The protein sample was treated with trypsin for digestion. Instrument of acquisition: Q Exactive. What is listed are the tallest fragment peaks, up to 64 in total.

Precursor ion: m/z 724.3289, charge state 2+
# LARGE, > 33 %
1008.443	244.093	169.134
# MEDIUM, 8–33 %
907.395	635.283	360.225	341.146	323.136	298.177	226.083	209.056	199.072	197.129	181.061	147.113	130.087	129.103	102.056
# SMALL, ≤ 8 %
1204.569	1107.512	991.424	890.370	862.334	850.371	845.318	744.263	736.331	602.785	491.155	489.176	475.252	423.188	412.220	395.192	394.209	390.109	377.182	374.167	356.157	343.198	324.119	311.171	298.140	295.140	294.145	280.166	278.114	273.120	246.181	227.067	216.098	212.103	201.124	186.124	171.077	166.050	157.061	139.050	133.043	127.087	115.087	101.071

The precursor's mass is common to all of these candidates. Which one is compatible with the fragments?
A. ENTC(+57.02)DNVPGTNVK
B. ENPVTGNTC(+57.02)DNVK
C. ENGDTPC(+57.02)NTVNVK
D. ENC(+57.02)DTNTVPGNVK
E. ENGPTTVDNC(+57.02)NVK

Answer: B
Matched b and y fragment ions: 6 for A, 14 for B, 6 for C, 6 for D and 6 for E.

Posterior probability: 99%
Interpreted peaks:
- a(1), 102.056
- y(1)-H2O, 129.103
- y(1)-NH3, 130.087
- immonium C(cam), 133.043
- y(1), 147.113
- int(PV-CO), 169.134
- int(PV), 197.129
- int(VT), 201.124
- int(NP), 212.103
- a(2), 216.098
- b(2)-H2O, 226.083
- b(2)-NH3, 227.067
- b(2), 244.093
- y(2), 246.181
- int(TGN), 273.120
- int(PVT-H2O), 280.166
- int(PVT), 298.177
- int(NPV), 311.171
- b(3)-H2O, 323.136
- b(3)-NH3, 324.119
- b(3), 341.146
- y(3)-NH3, 343.198
- y(3), 360.225
- int(TGNT), 374.167
- int(C(+57.02)DN), 390.109
- int(NPVT), 412.220
- b(4)-NH3, 423.188
- y(4), 475.252
- int(C(+57.02)DNV), 489.176
- int(NTC(+57.02)D), 491.155
- y(11)++, 602.785
- y(5), 635.283
- y(6), 736.331
- y(7), 850.371
- y(8)-NH3, 890.370
- y(8), 907.395
- y(9)-NH3, 991.424
- y(9), 1008.443
- y(10), 1107.512
- y(11), 1204.569